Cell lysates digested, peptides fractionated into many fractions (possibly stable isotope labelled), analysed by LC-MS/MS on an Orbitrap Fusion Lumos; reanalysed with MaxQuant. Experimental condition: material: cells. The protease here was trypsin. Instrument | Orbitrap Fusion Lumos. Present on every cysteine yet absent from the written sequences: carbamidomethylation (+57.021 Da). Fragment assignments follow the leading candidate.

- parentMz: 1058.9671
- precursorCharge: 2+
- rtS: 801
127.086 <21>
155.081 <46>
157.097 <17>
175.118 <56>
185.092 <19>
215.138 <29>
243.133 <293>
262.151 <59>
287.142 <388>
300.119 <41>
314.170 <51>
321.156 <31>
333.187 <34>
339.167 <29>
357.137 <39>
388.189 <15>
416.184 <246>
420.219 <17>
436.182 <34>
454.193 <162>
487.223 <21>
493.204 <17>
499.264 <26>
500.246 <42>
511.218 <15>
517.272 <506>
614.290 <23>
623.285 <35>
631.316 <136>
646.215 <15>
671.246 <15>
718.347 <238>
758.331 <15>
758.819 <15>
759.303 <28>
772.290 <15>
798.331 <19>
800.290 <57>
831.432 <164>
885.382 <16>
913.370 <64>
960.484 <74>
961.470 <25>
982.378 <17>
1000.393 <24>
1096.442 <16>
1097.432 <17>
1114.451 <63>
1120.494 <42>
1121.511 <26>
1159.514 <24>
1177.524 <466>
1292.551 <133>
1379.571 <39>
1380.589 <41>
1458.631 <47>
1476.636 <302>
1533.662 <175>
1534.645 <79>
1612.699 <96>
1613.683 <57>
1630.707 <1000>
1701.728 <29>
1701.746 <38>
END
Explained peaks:
y1 +R: 175.118
y2 +S: 262.151
y3 +A: 333.187
y4 +S: 420.219
y5 +P: 517.272
y6 +N: 631.316
y7 +S: 718.347
y8 +L: 831.432
y10 +CE: 1120.494
y11 +G: 1177.524
y12 +D: 1292.551
y13 +S: 1379.571
y14 +P: 1476.636
y15 +G: 1533.662
y16 +P: 1630.707
y17 +A: 1701.746
b2 +(+42.01)-ML: 287.142
b3 +E: 416.184
b4 +A: 487.223
y5-H2O: 499.264
y5-NH3: 500.246
y6-NH3: 614.290
y11-H2O: 1159.514
y14-H2O: 1458.631
y15-H2O 2+: 758.331
y15-NH3 2+: 758.819
y16-H2O: 1612.699
y16-NH3: 1613.683
b6-H2O: 623.285
a3: 388.189
int. PG-CO: 127.086
int. PG: 155.081
int. PS-CO: 157.097
int. PS: 185.092
int. LE-CO: 215.138
int. LE: 243.133
int. PSD: 300.119
int. LEA: 314.170
int. PGPS: 339.167
int. GPSD: 357.137
int. PGPSD: 454.193
int. PSDGCE: 646.215
Match: (+42.01)-MLEAPGPSDGCELSNPSASR (0.99)
Mods: acetylation on the N-terminus; Formula: C85H137N25O34S2; Monoisotopic mass: 2115.9201 Da; Share of listed intensity explained: 88%; Backbone bonds with an ion: 17 of 19; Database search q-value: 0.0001; Measured neutral mass: 2115.920 Da; Order taken from the database: M1-L2, C11-E12